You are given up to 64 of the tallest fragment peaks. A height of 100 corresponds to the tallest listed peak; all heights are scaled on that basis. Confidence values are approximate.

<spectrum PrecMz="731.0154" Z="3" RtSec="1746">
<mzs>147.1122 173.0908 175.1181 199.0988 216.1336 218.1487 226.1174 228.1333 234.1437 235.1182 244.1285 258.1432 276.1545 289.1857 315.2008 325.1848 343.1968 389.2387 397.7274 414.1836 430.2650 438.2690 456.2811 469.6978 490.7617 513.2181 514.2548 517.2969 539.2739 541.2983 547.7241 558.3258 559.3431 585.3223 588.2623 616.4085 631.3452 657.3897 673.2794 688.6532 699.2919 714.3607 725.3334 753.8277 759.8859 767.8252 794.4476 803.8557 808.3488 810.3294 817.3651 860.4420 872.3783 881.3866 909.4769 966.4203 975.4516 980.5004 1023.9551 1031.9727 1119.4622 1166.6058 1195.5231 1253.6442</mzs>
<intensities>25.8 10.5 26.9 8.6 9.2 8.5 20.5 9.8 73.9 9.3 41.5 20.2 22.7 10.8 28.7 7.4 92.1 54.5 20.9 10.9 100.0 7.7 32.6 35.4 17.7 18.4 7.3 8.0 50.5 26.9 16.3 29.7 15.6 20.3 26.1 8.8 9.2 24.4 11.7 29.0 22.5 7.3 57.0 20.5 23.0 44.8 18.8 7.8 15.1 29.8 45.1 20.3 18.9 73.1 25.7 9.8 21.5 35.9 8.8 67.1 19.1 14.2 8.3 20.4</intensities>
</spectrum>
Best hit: KNEDADHQSSVADHVQPVSK (confidence 99%)
Mods: none | Formula: C90H143N29O35 | Theoretical neutral mass: 2190.0301 Da | Share of listed intensity explained: 61% | Cleavages seen: 13 of 19 | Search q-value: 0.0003
Ion assignments:
* 147.1122 = y(1)
* 216.1336 = y(2)-H2O
* 226.1174 = b(2)-NH3
* 228.1333 = int(VQ)
* 234.1437 = y(2)
* 258.1432 = int(SVA)
* 315.2008 = y(3)-H2O
* 325.1848 = int(VQP)
* 397.7274 = y(7)++
* 430.2650 = y(4)
* 469.6978 = b(8)++
* 490.7617 = y(9)++
* 513.2181 = b(9)++
* 541.2983 = y(5)-NH3
* 547.7241 = b(10)-H2O++
* 558.3258 = y(5)
* 657.3897 = y(6)
* 673.2794 = b(6)
* 699.2919 = b(13)++
* 725.3334 = parent-NH3+++
* 759.8859 = y(14)++
* 767.8252 = b(14)++
* 794.4476 = y(7)
* 808.3488 = b(15)-H2O++
* 810.3294 = b(7)
* 817.3651 = b(15)++
* 872.3783 = b(16)-H2O++
* 881.3866 = b(16)++
* 909.4769 = y(8)
* 980.5004 = y(9)
* 1031.9727 = y(19)++
* 1166.6058 = y(11)
* 1253.6442 = y(12)

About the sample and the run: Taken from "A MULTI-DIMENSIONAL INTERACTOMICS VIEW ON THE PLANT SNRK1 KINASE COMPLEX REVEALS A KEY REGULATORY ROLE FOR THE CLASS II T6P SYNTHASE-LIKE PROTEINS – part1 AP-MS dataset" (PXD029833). This sample is of Arabidopsis thaliana origin. The proteins were cleaved with trypsin.